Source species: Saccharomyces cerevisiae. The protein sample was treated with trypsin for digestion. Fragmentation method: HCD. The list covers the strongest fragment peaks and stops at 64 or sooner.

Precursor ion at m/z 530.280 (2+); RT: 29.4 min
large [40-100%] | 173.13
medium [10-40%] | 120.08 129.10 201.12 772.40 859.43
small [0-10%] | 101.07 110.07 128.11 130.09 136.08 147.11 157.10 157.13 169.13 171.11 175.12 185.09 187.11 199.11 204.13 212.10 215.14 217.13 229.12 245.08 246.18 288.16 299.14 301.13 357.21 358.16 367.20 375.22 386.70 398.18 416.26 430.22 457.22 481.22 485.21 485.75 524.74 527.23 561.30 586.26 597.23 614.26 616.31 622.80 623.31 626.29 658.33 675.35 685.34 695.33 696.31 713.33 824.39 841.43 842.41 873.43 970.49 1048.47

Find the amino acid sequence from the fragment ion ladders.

Precursor at m/z 530.280 and 2+, hence neutral mass 1058.545 Da.

y series from the C-terminal end, starting value H2O + H+ (19.018):
y1 147.11: +128.09 = K
y2 246.18: +99.07 = V
y3 375.22: +129.04 = E
y4 561.30: +186.08 = W
y5 675.35: +114.05 = N
y6 772.40: +97.05 = P
y7 859.43: +87.03 = S
Subtract the last y ion from the whole peptide (MH+): 200.12 = a gap, perhaps L/I + S, or T + V

Beginning at a proton (1.007), read the b ions from the N-terminus:
b2 201.12: +200.11 = a gap, perhaps L/I + S, or T + V
b3 288.16: +87.04 = S
b(n) 685.34: +397.18 = an open gap
Remainder from the last b ion to MH+ minus water: 356.20 = an open gap

So far the sequence reads [200.11]SPNWEVK, with masses in place of the unread parts.

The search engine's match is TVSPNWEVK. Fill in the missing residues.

- TV: calculated 200.116, observed 200.11
The peptide's calculated mass is 1058.540 Da.

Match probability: 99%
Annotated peaks:
mz,ion
129.10,y1-H2O
130.09,y1-NH3
147.11,y1
157.10,int SP-CO
173.13,a2
185.09,int SP
187.11,int VS
201.12,b2
212.10,int PN
229.12,int EV
246.18,y2
288.16,b3
299.14,int SPN
301.13,int NW
357.21,y3-H2O
367.20,b4-H2O
375.22,y3
386.70,y6++
398.18,int PNW
430.22,y7++
485.21,int SPNW
527.23,int PNWE
561.30,y4
626.29,int PNWEV
658.33,y5-NH3
675.35,y5
685.34,b6
772.40,y6
841.43,y7-H2O
842.41,y7-NH3
859.43,y7